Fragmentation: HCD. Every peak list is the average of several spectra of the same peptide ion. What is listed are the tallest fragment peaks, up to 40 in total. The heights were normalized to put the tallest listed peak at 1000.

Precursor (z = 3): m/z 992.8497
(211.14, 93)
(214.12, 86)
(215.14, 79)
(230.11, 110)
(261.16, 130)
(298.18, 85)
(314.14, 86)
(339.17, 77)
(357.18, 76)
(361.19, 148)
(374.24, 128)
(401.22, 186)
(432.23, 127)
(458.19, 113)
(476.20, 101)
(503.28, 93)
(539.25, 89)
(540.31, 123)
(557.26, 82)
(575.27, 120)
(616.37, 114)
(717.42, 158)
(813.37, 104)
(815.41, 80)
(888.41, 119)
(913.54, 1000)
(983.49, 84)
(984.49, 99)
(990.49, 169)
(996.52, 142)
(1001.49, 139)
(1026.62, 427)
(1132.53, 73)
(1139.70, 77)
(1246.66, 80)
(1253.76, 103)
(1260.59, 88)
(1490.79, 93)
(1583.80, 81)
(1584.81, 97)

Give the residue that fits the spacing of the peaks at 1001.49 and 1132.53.
The match is methionine (M): gap 131.04, residue mass 131.04.

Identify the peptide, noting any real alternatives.
TGSTEVGQQIMQYATQNIIPVTLELGGK
Confidence: 99%

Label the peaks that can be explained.
ion	m/z
y3	261.16
y4	374.24
y5	503.28
y6	616.37
y7	717.42
y9	913.54
y10	1026.62
y11	1139.70
y12	1253.76
b5	476.20
b6	575.27
b9	888.41
b10	1001.49
b11	1132.53
b12	1260.59
b5-H2O	458.19
b6-H2O	557.26
b10-H2O	983.49
int IP	211.14
int TL	215.14
int TQ	230.11
int PVT	298.18
int ELGG	357.18
int PVTLE	540.31
b10-H2O iso1	984.49

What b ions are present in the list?
b5, b6, b9, b10, b11 and b12.